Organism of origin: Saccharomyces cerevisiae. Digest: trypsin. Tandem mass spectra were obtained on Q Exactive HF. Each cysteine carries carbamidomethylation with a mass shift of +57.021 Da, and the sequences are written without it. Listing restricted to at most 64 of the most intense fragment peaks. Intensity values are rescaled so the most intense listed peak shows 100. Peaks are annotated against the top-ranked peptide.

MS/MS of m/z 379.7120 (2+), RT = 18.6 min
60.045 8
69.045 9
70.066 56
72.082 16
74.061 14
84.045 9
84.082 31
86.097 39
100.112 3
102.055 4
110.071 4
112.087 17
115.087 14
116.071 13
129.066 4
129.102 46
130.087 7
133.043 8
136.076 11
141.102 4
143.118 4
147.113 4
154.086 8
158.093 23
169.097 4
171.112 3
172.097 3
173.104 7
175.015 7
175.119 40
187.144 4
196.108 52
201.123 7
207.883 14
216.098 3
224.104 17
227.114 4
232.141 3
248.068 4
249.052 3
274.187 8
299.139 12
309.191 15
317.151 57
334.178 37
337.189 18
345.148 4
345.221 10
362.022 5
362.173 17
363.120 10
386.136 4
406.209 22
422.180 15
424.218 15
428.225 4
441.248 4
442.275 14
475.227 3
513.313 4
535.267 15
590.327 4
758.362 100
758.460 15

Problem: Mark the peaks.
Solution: {"y1 +R": 175.119, "y2 +G": 232.141, "y3 +I": 345.221, "y4 +P": 442.275, "b2 +TN": 216.098, "b3 +T": 317.151, "y1-NH3": 158.093, "b3-H2O": 299.139, "a1": 74.061, "Imm-P": 70.066, "Imm-L/I": 86.097, "Imm-R-NH3": 112.087}

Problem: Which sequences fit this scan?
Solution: TNTPIGR
Confidence: high, 95%

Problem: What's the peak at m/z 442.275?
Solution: Assignment for m/z 442.275: y4, i.e. the last 4 residues (PIGR), charge 1+.

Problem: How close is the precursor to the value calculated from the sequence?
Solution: The calculated m/z is 379.7114, so the error is +1.6 ppm.

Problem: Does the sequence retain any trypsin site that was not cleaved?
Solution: None present.